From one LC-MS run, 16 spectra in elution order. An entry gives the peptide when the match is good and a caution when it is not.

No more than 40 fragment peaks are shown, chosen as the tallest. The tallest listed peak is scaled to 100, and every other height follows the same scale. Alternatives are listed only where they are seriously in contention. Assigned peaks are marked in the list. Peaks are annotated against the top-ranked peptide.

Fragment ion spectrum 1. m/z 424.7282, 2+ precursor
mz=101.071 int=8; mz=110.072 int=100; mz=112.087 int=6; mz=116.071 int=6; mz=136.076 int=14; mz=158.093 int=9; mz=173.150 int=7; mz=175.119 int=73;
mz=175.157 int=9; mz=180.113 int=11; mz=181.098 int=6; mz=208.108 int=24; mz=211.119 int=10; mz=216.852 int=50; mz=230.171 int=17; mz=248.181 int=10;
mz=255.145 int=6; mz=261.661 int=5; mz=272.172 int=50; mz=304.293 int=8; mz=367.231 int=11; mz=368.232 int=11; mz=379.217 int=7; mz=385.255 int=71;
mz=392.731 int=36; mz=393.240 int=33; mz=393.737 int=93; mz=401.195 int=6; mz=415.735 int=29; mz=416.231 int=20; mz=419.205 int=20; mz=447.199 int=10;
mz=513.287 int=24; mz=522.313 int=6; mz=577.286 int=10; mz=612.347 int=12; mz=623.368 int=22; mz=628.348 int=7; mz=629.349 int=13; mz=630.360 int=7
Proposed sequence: none found

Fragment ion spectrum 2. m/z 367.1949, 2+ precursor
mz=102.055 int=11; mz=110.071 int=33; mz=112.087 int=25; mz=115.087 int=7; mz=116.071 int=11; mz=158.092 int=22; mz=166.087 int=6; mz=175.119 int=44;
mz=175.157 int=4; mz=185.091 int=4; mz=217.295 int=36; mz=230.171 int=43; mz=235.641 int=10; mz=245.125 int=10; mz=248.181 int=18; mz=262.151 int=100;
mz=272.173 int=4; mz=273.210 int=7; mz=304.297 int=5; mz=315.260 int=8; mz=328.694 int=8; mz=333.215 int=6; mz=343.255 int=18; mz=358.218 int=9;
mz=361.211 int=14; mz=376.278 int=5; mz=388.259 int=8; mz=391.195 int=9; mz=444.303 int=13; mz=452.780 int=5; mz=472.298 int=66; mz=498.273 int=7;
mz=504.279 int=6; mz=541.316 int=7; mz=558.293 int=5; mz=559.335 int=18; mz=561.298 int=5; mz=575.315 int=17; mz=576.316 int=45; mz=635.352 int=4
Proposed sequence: no confident match

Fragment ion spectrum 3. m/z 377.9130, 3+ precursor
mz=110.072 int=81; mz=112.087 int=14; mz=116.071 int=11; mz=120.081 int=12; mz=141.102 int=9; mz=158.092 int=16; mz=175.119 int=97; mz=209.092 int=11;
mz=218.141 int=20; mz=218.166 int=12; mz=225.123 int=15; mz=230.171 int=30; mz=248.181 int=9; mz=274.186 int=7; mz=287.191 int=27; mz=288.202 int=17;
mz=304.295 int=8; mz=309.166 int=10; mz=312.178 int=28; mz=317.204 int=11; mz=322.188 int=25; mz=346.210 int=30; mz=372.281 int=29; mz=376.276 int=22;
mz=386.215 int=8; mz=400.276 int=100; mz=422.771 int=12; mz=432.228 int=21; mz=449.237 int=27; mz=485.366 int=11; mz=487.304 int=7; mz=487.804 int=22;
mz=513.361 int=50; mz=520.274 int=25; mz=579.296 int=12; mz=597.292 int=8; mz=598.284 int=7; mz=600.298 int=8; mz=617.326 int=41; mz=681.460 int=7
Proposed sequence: no peptide assigned

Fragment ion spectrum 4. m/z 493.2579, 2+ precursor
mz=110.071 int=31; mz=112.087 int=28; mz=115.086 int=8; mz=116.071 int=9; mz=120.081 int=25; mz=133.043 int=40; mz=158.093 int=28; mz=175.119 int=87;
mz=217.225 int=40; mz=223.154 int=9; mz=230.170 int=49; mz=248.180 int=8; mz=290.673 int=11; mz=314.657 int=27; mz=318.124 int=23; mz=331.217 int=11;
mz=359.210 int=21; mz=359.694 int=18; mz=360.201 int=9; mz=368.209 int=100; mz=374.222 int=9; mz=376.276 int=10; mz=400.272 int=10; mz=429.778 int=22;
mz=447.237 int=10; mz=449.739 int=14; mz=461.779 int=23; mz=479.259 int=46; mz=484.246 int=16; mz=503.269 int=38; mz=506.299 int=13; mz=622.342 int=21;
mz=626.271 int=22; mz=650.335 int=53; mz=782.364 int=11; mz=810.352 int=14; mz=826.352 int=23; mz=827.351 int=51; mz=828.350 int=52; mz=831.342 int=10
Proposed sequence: none found

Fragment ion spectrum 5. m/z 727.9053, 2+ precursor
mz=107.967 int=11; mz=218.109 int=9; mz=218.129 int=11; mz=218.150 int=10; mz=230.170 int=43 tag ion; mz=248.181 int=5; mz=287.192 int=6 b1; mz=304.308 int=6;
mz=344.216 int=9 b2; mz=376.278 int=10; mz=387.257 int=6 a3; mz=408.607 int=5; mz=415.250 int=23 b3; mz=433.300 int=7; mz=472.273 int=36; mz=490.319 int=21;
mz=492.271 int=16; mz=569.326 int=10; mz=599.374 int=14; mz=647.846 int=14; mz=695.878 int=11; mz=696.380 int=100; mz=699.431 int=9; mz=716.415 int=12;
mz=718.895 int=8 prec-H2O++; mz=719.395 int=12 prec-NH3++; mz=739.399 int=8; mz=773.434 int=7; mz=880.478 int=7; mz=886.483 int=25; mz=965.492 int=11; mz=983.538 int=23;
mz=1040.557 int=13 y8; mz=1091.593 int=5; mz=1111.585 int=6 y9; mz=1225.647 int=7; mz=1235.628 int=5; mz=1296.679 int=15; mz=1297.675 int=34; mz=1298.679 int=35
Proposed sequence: (tmt)-GGALQRTTEHR (less likely)

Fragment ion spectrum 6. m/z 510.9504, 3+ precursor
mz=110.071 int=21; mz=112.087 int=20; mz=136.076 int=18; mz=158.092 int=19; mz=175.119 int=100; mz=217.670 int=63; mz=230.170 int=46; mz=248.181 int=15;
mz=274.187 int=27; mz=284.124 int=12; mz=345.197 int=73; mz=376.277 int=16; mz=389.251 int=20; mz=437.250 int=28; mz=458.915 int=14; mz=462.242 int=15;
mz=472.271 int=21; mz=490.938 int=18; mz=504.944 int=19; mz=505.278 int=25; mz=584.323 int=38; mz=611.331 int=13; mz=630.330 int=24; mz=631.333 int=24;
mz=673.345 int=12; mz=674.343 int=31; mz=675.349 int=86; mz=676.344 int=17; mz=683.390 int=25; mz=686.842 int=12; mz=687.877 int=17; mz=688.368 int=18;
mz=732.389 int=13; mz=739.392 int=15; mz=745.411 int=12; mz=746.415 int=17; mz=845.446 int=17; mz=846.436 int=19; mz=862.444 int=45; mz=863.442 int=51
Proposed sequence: none found

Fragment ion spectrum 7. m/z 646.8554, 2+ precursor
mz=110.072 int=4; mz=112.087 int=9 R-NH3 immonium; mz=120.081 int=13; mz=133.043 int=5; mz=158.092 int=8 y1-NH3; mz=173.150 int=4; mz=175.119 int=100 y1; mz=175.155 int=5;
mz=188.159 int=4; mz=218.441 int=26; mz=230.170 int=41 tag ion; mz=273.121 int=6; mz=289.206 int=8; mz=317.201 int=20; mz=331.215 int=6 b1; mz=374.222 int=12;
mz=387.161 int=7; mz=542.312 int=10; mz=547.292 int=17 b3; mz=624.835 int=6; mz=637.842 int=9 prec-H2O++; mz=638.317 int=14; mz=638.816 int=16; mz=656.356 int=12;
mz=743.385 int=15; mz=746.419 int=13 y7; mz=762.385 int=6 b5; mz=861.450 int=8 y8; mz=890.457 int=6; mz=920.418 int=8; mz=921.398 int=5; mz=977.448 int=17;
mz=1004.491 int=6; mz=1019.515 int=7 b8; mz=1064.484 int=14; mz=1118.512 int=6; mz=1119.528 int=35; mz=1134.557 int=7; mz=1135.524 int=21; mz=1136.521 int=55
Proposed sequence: (tmt)-TTDSQSLGVR (highly likely)
Theoretical neutral mass: 1291.6935 Da
Mass error: +2.1 ppm
Explained intensity: 38%
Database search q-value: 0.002
Residues the ladder does not order: S4-Q5, S6-G8

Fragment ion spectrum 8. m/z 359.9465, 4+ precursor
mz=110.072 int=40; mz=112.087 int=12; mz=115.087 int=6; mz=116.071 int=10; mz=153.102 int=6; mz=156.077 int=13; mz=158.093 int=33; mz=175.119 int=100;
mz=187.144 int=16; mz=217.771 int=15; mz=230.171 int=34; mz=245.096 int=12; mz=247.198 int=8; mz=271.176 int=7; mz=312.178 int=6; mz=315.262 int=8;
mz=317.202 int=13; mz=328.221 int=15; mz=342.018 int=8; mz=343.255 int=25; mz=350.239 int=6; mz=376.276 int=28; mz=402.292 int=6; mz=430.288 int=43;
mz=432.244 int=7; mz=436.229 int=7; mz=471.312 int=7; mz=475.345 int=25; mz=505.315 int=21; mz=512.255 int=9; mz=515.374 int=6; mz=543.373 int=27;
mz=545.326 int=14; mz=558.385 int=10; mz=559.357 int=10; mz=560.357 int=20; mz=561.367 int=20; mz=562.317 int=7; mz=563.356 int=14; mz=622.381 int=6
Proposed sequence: no reliable match

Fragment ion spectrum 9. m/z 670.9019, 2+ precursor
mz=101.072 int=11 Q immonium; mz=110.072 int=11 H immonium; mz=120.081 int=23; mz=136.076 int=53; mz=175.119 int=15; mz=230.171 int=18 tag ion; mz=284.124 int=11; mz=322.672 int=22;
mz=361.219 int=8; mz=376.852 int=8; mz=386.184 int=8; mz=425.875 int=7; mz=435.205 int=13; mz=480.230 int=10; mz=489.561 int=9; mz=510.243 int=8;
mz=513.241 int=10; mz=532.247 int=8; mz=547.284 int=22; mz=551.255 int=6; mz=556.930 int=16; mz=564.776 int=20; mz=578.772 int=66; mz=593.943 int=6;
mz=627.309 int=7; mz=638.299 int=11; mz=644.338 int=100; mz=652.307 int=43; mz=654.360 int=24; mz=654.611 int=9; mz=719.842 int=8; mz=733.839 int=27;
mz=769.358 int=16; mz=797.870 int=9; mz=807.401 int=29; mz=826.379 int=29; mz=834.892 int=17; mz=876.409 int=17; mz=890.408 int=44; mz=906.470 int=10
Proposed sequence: (tmt)-LHEDQLK(tmt) (about even)

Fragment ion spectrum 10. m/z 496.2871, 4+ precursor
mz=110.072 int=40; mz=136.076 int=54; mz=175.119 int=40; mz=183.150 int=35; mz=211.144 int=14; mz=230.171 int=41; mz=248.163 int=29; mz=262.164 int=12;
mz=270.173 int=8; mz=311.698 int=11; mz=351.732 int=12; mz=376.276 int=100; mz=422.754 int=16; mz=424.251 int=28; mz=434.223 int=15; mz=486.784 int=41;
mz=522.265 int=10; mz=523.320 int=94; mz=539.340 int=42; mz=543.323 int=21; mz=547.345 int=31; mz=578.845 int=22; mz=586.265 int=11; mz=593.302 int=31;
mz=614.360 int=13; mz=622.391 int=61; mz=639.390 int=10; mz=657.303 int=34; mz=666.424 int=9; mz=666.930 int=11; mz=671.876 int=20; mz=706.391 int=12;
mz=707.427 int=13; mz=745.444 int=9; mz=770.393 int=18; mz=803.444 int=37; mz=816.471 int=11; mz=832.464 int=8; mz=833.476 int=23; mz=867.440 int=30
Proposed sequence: unassigned
A peptide near this m/z would explain some peaks: (tmt)-HGVVPLATYM(ox)R, 3+, precursor 496.95. Ions: y1 = 175.119 | b2 = 424.251 | b3 = 523.320 | y4 = 586.265 | b4 = 622.391 | y5 = 657.303 | y7 = 867.440

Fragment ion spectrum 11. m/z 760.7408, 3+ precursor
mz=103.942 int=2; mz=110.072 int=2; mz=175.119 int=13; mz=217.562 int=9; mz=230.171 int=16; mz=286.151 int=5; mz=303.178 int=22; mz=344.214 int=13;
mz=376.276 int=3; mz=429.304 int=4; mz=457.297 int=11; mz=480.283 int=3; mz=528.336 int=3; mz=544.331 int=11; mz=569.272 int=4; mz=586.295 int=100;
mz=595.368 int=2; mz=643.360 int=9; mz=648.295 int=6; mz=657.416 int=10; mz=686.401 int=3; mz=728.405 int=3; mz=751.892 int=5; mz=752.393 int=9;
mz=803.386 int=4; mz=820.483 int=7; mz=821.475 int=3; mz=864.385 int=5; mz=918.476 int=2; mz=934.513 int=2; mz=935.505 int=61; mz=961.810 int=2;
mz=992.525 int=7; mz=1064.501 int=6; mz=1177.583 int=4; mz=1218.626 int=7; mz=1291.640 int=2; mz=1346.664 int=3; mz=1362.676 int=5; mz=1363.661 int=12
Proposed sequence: unidentified
A peptide near this m/z would explain some peaks: (tmt)-NLSIYDGPEQR, 2+, precursor 760.90. Ions: y1 = 175.119 | y2 = 303.178 | b2 = 457.297 | b3 = 544.331 | y5 = 586.295 | b4 = 657.416 | y7 = 864.385 | b6 = 935.505 | b7 = 992.525 | y9 = 1064.501 | y10 = 1177.583 | b9 = 1218.626

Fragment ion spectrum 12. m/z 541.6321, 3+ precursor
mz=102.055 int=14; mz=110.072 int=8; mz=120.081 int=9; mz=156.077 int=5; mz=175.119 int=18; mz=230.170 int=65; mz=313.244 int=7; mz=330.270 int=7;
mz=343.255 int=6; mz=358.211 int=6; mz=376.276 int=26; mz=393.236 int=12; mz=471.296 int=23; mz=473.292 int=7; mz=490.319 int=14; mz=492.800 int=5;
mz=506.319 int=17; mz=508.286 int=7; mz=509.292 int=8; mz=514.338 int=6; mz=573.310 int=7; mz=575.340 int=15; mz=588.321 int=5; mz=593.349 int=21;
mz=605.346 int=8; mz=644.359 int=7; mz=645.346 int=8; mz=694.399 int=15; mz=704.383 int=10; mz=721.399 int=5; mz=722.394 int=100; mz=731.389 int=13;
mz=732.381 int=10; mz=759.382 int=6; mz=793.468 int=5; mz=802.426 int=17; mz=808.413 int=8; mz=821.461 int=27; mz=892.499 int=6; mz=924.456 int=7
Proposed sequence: no reliable match

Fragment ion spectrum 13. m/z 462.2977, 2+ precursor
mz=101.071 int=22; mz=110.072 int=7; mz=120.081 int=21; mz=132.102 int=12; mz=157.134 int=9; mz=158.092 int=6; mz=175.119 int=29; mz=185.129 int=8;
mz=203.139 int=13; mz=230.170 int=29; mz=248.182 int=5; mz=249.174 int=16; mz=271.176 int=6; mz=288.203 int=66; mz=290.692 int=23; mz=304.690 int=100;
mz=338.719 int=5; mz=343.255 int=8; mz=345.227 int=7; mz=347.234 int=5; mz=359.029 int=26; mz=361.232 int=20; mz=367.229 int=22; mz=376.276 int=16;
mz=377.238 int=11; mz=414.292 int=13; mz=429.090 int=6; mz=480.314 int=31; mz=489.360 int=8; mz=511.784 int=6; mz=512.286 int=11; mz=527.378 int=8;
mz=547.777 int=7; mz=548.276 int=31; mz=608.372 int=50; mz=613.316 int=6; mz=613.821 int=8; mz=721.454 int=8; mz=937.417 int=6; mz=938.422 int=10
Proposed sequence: no reliable match

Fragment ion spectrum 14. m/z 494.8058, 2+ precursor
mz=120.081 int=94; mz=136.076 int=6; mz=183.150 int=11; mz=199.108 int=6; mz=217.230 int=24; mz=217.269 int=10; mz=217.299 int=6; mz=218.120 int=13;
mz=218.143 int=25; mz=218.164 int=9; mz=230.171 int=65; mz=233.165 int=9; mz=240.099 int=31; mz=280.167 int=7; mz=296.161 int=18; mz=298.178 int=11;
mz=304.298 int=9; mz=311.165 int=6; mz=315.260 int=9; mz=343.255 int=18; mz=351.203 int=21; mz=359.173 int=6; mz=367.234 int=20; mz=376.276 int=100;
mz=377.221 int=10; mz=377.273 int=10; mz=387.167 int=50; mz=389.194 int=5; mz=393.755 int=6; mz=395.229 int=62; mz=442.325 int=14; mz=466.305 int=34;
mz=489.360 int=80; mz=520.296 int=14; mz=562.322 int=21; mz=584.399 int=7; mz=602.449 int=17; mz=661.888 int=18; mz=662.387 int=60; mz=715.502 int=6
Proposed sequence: no reliable match

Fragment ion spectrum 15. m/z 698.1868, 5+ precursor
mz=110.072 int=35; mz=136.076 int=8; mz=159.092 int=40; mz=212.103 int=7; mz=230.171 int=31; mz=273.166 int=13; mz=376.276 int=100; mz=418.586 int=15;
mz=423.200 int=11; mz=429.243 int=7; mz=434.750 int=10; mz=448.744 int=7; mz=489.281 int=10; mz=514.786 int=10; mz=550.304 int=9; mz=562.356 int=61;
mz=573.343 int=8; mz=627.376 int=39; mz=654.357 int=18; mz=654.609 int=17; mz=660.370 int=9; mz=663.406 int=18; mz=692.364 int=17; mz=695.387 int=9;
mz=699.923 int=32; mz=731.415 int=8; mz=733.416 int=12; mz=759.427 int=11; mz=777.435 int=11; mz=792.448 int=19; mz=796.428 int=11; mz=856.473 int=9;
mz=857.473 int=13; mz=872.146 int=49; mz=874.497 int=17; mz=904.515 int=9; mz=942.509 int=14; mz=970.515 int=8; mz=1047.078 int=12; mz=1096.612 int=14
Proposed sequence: unidentified

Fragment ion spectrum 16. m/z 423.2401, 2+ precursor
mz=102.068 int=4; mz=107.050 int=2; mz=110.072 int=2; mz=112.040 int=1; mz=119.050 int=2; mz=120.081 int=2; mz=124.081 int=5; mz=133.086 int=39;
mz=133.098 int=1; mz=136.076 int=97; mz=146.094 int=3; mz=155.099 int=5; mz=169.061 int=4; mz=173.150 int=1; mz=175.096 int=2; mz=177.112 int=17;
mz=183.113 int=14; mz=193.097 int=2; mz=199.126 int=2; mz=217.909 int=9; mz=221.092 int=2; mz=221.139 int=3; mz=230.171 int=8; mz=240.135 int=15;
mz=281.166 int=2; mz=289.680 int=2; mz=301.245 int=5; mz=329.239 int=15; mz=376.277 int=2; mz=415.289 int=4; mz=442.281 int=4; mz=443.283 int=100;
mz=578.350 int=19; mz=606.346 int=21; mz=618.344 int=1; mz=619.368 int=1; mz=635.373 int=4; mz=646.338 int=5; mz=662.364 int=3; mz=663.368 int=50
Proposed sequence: no reliable match

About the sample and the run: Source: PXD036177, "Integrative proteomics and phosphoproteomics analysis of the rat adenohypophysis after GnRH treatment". Sample species: Rattus norvegicus. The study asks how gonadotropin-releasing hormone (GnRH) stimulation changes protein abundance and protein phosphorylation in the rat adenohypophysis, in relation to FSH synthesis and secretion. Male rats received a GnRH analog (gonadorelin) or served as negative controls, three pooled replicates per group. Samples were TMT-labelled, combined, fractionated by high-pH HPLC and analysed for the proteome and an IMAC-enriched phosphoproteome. Conditions of this sample: material: adenohypophysis; multiplexed conditions: negative control and GnRH (gonadorelin) treated. The proteins had been digested by trypsin. Spectra from Q Exactive HF, fragmentation method HCD.